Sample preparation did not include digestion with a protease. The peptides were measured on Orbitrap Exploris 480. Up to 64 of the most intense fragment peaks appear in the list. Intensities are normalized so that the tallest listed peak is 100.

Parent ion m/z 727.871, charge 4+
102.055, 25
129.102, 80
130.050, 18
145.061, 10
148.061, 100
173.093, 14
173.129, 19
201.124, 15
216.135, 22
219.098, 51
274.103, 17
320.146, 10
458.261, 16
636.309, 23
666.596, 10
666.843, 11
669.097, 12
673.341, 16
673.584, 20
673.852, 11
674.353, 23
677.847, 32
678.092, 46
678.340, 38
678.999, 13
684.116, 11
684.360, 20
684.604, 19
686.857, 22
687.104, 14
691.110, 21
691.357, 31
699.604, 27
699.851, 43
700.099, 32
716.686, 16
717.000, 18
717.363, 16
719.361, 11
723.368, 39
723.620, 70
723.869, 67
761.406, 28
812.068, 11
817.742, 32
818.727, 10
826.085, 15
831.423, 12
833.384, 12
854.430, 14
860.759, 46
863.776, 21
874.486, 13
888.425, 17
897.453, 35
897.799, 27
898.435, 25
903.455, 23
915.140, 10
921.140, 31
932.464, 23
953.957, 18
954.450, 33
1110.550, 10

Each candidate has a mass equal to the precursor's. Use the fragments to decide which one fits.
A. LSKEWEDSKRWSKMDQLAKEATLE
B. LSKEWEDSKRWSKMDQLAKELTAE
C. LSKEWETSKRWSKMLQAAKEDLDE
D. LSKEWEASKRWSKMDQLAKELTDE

B
The number of matched b and y ions is 18 for A, 22 for B, 8 for C and 8 for D.

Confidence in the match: 0.99
Peak assignments: 102.055 imm(E) | 130.050 y1-H2O | 148.061 y1 | 173.093 internal TA | 173.129 a2 | 201.124 b2 | 216.135 internal SK | 219.098 y2 | 320.146 y3 | 458.261 b4 | 636.309 b15^3 | 673.341 y6-NH3 | 674.353 y17^3 | 678.999 b16^3 | 699.604 y23^4 | 699.851 y23^4+i | 700.099 y23^4+2i | 716.686 b17^3 | 723.368 b11^2 | 723.620 parent-NH3^4 | 723.869 y13-NH3^2 | 761.406 y7 | 817.742 y20^3 | 826.085 b20^3 | 860.759 y21^3 | 863.776 b21^3 | 874.486 y8 | 888.425 b7 | 897.453 b22^3 | 903.455 y15^2 | 921.140 b23^3 | 932.464 y23^3 | 953.957 b15^2